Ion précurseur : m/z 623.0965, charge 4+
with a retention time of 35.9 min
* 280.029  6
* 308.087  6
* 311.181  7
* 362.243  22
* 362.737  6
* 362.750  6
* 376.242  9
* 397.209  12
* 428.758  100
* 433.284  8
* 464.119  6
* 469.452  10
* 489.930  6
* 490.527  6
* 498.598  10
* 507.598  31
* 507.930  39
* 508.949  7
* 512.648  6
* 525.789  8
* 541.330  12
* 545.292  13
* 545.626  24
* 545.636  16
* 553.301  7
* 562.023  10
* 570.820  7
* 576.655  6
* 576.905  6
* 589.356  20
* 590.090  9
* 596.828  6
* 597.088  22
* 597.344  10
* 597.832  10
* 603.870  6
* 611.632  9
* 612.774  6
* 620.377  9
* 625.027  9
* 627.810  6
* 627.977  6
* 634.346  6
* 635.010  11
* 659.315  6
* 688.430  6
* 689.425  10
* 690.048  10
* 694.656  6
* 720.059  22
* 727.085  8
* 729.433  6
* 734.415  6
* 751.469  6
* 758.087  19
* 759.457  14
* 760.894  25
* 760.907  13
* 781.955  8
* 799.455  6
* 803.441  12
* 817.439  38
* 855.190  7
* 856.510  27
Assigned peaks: 589.356 (y5), 688.430 (y6), 759.457 (y7), 856.510 (y8), 428.758 (y8^2), 781.955 (y15^2), 760.894 (b14^2), 507.598 (b14^3), 817.439 (b15^2), 545.292 (b15^3), 634.346 (b18^3), 720.059 (b20^3), 397.209 (internal PAVE), 507.930 (b14^3 13C), 545.626 (b15^3 13C)
Candidates, best first:
1. GKEQELLEAARTGHLPAVEKLLS | probable
Modified residues: none
Calculated mass: 2488.3649 Da
Precursor error: -3.2 ppm
Cleavages seen: 7 of 22
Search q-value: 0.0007
Neutral mass: 2488.357 Da
Residues the ladder does not order: G1-E8, A9-H14, E19-K20, L21-S23

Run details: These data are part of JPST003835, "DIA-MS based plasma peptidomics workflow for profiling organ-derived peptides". Sample source (organism): Mus musculus. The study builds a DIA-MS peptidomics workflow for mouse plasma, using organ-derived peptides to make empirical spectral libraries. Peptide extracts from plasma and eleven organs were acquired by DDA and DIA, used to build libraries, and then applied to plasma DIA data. Undigested sample; no protease applied. Analysis was carried out on timsTOF HT.